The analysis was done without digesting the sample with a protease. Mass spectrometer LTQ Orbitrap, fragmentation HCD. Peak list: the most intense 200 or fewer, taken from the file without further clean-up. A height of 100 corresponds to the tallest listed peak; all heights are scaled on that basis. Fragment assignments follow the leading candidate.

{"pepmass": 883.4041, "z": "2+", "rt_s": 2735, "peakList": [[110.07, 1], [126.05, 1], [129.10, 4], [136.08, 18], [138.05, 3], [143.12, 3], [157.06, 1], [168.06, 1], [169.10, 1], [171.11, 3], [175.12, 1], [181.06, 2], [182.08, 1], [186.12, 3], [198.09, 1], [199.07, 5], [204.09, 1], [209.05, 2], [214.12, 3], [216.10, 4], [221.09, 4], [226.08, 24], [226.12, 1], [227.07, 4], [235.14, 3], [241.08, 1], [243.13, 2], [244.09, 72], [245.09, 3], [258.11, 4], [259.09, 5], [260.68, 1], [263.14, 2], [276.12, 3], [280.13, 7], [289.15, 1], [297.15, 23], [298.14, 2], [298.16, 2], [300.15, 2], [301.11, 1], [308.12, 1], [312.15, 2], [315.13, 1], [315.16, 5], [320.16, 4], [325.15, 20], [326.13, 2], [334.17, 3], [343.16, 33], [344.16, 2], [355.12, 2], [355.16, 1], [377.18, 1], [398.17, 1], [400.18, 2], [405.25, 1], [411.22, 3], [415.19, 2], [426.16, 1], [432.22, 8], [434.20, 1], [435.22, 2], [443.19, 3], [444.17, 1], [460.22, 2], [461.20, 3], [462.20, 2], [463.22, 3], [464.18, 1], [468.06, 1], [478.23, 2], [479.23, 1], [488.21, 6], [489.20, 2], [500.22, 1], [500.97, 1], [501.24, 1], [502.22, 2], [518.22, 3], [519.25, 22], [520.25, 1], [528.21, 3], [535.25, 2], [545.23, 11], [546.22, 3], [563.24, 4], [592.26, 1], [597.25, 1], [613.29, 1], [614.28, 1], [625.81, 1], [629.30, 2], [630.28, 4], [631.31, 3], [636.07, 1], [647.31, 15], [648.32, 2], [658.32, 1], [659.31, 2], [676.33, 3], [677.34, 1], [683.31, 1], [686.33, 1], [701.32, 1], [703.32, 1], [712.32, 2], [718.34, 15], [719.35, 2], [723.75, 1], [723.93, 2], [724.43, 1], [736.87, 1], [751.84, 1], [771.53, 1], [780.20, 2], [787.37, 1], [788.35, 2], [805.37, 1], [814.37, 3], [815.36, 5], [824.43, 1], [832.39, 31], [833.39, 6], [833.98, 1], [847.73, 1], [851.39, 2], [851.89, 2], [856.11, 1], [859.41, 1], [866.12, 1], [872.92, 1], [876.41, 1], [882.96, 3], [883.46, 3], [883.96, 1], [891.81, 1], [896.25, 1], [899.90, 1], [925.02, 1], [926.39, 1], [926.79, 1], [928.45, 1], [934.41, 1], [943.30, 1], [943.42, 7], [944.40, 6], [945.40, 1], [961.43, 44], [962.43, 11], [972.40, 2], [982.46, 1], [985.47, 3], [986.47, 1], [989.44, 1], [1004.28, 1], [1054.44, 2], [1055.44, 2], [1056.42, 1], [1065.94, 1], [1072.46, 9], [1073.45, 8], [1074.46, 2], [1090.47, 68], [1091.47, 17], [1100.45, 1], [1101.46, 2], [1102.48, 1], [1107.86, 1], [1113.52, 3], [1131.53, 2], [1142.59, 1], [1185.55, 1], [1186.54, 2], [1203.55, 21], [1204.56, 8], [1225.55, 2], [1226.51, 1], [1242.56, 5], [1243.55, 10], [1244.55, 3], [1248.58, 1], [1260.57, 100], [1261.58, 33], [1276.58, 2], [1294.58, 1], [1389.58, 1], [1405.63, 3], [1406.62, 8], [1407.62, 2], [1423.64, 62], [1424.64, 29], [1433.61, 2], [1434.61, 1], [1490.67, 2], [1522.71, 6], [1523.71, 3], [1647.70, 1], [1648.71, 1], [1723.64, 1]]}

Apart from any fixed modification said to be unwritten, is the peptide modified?
No reportable modification.

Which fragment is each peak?
y2+ +QE = 276.12; y3+ +R = 432.22; y4+ +S = 519.25; y5+ +Q = 647.31; y6+ +A = 718.34; y7+ +N = 832.39; y8+ +E = 961.43; y9+ +E = 1090.47; y10+ +L = 1203.55; y11+ +G = 1260.57; y12+ +Y = 1423.64; y12++ = 712.32; y13+ +V = 1522.71; b2+ +EN = 244.09; b3+ +V = 343.16; b5+ +YG = 563.24; b6+ +L = 676.33; b7+ +E = 805.37; b8+ +E = 934.41; b13+ = 1490.67; y2-H2O+ = 258.11; y2-NH3+ = 259.09; y3-NH3+ = 415.19; y4-H2O+ = 501.24; y4-NH3+ = 502.22; y5-H2O+ = 629.30; y5-NH3+ = 630.28; y6-NH3+ = 701.32; y7-H2O+ = 814.37; y7-NH3+ = 815.36; y8-H2O+ = 943.42; y8-NH3+ = 944.40; y9-H2O+ = 1072.46; y9-NH3+ = 1073.45; y10-H2O+ = 1185.55; y11-H2O+ = 1242.56; y11-NH3+ = 1243.55; y12-H2O+ = 1405.63; y12-NH3+ = 1406.62; y12-H2O++ = 703.32; b2-H2O+ = 226.08; b2-NH3+ = 227.07; b3-H2O+ = 325.15; b3-NH3+ = 326.13; b4-H2O+ = 488.21; b4-NH3+ = 489.20; b5-H2O+ = 545.23; b5-NH3+ = 546.22; b6-H2O+ = 658.32; b6-NH3+ = 659.31; a2+ = 216.10; a3+ = 315.16; a5+ = 535.25; internal GL-CO = 143.12; internal GL = 171.11; internal NV-CO = 186.12; internal NV = 214.12; internal YG = 221.09; internal VY-CO = 235.14; internal LE = 243.13; internal VY = 263.14; internal GLE = 300.15; internal VYG = 320.16; internal YGL = 334.17; internal NVY = 377.18; internal NVYG = 434.20; internal EENA = 444.17; internal YGLE = 463.22; Y immonium = 136.08; b2+ iso1 = 245.09; b3+ iso1 = 344.16; y4+ iso1 = 520.25; b6+ iso1 = 677.34; y6+ iso1 = 719.35; y7+ iso1 = 833.39; y8-NH3+ iso1 = 945.40; y8+ iso1 = 962.43; y9-NH3+ iso1 = 1074.46; y9+ iso1 = 1091.47; y10-H2O+ iso1 = 1186.54; y10+ iso1 = 1204.56; y11-NH3+ iso1 = 1244.55; y11+ iso1 = 1261.58; y12-NH3+ iso1 = 1407.62; y12+ iso1 = 1424.64; y13+ iso1 = 1523.71

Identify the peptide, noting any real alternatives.
ENVYGLEENAQSRQE (99%)